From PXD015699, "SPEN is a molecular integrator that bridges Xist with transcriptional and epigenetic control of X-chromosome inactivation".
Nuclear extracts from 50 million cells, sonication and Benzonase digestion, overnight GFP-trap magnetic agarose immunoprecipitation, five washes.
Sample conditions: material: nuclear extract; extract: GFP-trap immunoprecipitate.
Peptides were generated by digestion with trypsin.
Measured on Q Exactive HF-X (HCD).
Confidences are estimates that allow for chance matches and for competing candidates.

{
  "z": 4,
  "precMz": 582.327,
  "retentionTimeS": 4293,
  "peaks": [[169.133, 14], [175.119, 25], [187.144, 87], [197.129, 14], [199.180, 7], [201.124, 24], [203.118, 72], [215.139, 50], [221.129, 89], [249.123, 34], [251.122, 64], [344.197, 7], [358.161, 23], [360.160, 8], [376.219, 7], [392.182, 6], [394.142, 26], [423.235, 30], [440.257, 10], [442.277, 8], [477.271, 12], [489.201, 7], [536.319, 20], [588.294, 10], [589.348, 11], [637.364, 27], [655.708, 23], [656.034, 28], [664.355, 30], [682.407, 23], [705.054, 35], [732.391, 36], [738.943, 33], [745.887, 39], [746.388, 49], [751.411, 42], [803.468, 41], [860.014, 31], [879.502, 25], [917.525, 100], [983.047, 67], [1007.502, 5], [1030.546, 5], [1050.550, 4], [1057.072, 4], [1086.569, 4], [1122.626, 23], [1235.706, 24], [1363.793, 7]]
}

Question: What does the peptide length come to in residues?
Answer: 19 residues in total.

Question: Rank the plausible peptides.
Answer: LTFMDLELKLKDKNTLFTR
Est. probability: 99%

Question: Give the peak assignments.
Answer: {"y1 +R": 175.119, "y3 +FT": 423.235, "y4 +L": 536.319, "y5 +T": 637.364, "y6 +N": 751.411, "y7 +K": 879.502, "y7^2": 440.257, "y9 +KD": 1122.626, "y10 +L": 1235.706, "y11 +K": 1363.793, "y11^2": 682.407, "y12^2 +L": 738.943, "y13^2 +E": 803.468, "y14^2 +L": 860.014, "y15^2 +D": 917.525, "y16^2 +M": 983.047, "y16^3": 655.708, "b2 +LT": 215.139, "y3-18^2": 203.118, "b2-18": 197.129, "b3-18": 344.197, "a2": 187.144, "int(TF-28)": 221.129, "int(TF)": 249.123, "int(DLE)": 358.161, "int(MDL)": 360.160, "int(FMD)": 394.142, "int(MDLE)": 489.201}

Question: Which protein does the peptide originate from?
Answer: Structural maintenance of chromosomes flexible hinge domain-containing protein 1 (Smchd1, Q6P5D8), residues 526 to 544.

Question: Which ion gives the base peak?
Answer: m/z 917.525 = y15^2; the last 15 residues (DLELKLKDKNTLFTR), charge 2+.